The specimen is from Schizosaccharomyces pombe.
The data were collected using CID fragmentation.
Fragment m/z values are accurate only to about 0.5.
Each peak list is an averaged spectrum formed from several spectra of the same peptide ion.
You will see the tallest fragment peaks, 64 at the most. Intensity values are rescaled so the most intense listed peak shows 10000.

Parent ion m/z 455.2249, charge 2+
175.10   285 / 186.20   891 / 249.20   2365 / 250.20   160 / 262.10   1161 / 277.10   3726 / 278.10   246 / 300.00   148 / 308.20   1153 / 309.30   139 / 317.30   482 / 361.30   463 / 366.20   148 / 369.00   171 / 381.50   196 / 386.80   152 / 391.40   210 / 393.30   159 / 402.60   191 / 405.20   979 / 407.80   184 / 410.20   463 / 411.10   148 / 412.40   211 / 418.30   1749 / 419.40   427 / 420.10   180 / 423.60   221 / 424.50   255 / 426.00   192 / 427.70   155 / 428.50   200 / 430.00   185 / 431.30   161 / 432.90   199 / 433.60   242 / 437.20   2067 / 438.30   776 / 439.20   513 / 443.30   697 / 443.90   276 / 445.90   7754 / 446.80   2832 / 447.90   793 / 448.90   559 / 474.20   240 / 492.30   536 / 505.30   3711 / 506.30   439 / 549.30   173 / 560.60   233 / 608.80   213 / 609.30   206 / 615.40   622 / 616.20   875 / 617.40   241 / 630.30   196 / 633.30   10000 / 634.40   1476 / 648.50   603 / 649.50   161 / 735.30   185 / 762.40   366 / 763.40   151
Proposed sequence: FEQSGVSR (prob. 99%)
PTMs: none
Elemental formula: C38H60N12O14
Intensity explained: 72%
Bond coverage: 7 of 7
Source protein: Negative cofactor 2 complex subunit beta (ncb2, O14348)
Species: Schizosaccharomyces pombe
Peak assignments: y1 (175.10), y2 (262.10), y3 (361.30), y4 (418.30), y5 (505.30), y6 (633.30), y6^2+ (317.30), y7 (762.40), b2 (277.10), b3 (405.20), b4 (492.30), b6 (648.50), y6-H2O (615.40), y6-NH3 (616.20), y6-H2O^2+ (308.20), b4-H2O (474.20), a2 (249.20), precursor-H2O^2+ (445.90), y4 isotope (419.40), y5 isotope (506.30), y6 isotope (634.40), b6 isotope (649.50), y7 isotope (763.40)